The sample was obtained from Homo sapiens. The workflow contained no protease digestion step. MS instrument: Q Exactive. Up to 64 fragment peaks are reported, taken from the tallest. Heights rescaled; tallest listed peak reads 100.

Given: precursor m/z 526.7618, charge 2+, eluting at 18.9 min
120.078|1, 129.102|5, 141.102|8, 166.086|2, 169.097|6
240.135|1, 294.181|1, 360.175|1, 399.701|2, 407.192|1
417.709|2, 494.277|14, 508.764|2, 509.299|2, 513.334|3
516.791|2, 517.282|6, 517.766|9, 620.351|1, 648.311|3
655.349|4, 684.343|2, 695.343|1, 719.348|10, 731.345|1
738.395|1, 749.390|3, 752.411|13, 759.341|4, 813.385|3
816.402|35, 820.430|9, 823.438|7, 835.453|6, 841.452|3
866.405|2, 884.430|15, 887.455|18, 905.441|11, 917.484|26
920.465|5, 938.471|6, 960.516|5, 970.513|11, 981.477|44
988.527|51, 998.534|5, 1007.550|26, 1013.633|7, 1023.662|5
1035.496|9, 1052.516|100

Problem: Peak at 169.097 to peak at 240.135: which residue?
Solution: The match is alanine (A): gap 71.038, residue mass 71.037.

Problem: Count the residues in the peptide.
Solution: Length: 9 residues.

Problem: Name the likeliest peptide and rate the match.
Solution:
* APAERM[Oxidation]SKF (0.99)

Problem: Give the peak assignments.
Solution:
mz,ion
166.09,y1
294.18,y2
684.34,y5
813.39,y6
407.19,y6++
884.43,y7
981.48,y8
169.10,b2
240.14,b3
759.34,b7
887.46,b8
620.35,y5-CH4SO
749.39,y6-CH4SO
820.43,y7-CH4SO
866.41,y7-H2O
917.48,y8-CH4SO
695.34,b7-CH4SO
823.44,b8-CH4SO
141.10,a2
731.35,a7
517.77,prec-H2O++
1052.52,prec

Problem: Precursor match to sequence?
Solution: Calc. m/z 526.7633, error -2.9 ppm.

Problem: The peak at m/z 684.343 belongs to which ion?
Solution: m/z 684.343 corresponds to y5, i.e. the last 5 residues (RMSKF), charge 1+.

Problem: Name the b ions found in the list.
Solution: b2, b3, b7 and b8.

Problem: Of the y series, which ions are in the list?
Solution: y1, y2, y5, y6, y7 and y8.